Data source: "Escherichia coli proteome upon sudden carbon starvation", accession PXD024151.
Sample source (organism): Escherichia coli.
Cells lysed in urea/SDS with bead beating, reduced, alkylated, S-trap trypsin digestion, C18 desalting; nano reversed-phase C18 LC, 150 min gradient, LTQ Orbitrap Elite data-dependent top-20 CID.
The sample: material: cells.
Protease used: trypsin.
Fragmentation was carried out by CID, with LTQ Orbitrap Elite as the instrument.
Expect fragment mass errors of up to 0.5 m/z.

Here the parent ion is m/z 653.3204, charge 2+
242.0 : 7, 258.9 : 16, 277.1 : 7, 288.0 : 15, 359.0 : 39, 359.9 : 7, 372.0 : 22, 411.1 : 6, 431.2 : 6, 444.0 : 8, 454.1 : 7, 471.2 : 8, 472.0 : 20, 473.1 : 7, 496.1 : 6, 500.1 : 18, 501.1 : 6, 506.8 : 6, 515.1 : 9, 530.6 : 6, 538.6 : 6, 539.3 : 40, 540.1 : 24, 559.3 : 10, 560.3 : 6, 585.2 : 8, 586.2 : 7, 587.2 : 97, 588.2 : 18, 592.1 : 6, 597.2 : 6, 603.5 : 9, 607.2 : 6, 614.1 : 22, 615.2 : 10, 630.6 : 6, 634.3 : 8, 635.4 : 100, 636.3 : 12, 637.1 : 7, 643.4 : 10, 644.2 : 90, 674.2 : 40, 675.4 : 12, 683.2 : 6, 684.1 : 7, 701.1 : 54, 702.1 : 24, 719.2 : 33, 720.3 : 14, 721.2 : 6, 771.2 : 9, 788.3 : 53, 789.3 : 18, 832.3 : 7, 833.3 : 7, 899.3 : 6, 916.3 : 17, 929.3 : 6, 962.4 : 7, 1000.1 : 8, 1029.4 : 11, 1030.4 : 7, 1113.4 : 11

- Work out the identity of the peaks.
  {"288.0": "y2 +LR", "359.0": "y3 +A", "587.2": "y5 +PM", "674.2": "y6 +S", "788.3": "y7 +N", "916.3": "y8 +Q", "1029.4": "y9 +L", "515.1": "y9(2+)", "277.1": "b2 +EM[+15.9949]", "719.2": "b6", "472.0": "y4-H2O", "771.2": "y7-NH3", "899.3": "y8-NH3", "258.9": "b2-H2O", "372.0": "b3-H2O", "500.1": "b4-H2O", "614.1": "b5-H2O", "701.1": "b6-H2O", "929.3": "b8-H2O", "1113.4": "b10-H2O", "644.2": "p-H2O(2+)", "359.9": "y3+i", "588.2": "y5+i", "615.2": "b5-H2O+i", "675.4": "y6+i", "720.3": "b6+i", "789.3": "y7+i", "1030.4": "y9+i"}

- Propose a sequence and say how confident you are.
  EM[+15.9949]LQNSPMALR
Match probability: 0.99

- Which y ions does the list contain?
  y2, y3, y5, y6, y7, y8 and y9.

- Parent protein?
  1,4-dihydroxy-2-naphthoyl-CoA synthase (menB, P0ABU0), residues 220 to 230.

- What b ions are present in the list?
  b2 and b6.

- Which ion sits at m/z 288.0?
  At m/z 288.0: y2, corresponding to the last 2 residues (LR), charge 1+.